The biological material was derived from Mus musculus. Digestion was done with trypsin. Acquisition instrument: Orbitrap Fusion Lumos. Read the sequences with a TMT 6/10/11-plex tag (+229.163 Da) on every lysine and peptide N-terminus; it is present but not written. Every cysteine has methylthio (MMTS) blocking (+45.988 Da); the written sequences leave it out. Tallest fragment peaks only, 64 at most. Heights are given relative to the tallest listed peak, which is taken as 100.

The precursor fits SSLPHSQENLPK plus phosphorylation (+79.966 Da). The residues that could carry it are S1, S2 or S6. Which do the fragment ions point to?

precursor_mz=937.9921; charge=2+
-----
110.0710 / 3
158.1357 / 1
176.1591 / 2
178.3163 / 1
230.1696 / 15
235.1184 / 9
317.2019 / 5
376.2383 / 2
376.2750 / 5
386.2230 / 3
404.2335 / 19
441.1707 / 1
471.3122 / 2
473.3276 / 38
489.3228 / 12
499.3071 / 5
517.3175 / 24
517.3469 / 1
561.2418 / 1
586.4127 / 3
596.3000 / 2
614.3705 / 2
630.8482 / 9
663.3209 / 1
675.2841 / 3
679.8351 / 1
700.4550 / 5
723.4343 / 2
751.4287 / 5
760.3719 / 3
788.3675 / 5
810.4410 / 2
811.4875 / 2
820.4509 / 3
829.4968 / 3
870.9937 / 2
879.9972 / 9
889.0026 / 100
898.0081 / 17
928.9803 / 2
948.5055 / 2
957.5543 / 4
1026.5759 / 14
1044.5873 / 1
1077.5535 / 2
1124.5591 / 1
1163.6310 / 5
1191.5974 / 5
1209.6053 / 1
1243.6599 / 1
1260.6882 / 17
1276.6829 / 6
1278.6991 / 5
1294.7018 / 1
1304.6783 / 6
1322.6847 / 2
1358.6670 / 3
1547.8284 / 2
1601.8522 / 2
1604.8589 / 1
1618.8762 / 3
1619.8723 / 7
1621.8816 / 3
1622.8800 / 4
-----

The site of modification is S6; the peptide is SSLPHS[Phospho]QENLPK. A modification at S6 accounts for b2 at 404.2335, b3 at 517.3175 and b5 at 751.4287, whereas one at S2 does not. S6, not S1, is consistent with b1 at 317.2019, b2 at 404.2335 and b3 at 517.3175.

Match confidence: secure, 99%
Labelled peaks: p-H3PO4++ = 889.0026; y2 = 473.3276; b3 = 517.3175; b2 = 404.2335; y9-H3PO4 = 1260.6882; intact tag = 230.1696; y7-H3PO4 = 1026.5759; a3 = 489.3228; PH internal = 235.1184; y9-H3PO4++ = 630.8482; b10-H3PO4 = 1304.6783; b1 = 317.2019; y4 = 700.4550; b3-H2O = 499.3071; y1 = 376.2750; y8-H3PO4 = 1163.6310; b9-H3PO4 = 1191.5974; b5 = 751.4287; y6 = 957.5543; y5 = 829.4968; y9 = 1358.6670; b6-H3PO4 = 820.4509; b2-H2O = 386.2230; imm(H) = 110.0710; y3 = 586.4127; b9-H3PO4++ = 596.3000; a5 = 723.4343; a2 = 376.2383; b4 = 614.3705; b7-H3PO4 = 948.5055; y5-H2O = 811.4875; p-H2O++ = 928.9803; b8-H3PO4 = 1077.5535; y9++ = 679.8351; y7 = 1124.5591